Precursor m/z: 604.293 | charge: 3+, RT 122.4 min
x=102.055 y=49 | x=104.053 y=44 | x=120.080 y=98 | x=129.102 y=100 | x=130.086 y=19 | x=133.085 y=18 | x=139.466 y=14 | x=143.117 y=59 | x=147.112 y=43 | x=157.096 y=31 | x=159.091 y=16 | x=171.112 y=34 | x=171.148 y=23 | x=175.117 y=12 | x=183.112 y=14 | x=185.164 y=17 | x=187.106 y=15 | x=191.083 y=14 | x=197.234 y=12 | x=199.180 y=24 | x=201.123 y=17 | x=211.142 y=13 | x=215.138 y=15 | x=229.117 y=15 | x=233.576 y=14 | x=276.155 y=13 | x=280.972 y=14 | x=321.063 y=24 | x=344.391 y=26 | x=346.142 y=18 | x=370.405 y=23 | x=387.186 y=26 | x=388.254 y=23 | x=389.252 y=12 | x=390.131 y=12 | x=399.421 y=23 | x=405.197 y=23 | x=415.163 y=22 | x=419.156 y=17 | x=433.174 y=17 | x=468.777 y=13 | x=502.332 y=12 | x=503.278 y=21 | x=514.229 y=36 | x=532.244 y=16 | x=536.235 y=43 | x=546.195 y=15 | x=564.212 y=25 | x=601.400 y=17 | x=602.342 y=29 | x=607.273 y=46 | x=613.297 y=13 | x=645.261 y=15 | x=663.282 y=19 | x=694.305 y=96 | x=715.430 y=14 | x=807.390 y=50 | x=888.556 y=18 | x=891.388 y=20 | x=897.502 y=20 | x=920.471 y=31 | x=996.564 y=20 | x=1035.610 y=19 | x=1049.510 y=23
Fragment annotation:
147.112: y1
276.155: y2
405.197: y3
536.235: y4
607.273: y5
694.305: y6
807.390: y7
920.471: y8
1049.510: y9
564.212: b5
663.282: b6
891.388: b8
129.102: y1-H2O
130.086: y1-NH3
387.186: y3-H2O
191.083: a2
346.142: internal VMD
390.131: internal MEE
419.156: internal SAME
433.174: internal SVMD
102.055: E immonium
104.053: M immonium
ID: MSVMDVVELISAMEEK
Confidence: very strong
Other contenders: none close
Modifications: none
Elemental formula: C76H131N17O27S3
Bonds covered: 11 of 15
Protein match: Large ribosomal subunit protein bL12 (rplL, P0A7K4)
Protein positions: 15-30
Specificity: one end was not made by the enzyme

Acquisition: A multicistronic plasmid carrying several genes relevant to a synthetic cell, forming a partial minimal genome, was expressed in the recombinant PURE cell-free system. Sample details: material: cell-free expression reaction (PURE system); time: 16 h at 37 °C; extract: tryptic digest. The protease used was trypsin. Measurements were performed with Q Exactive as the instrument.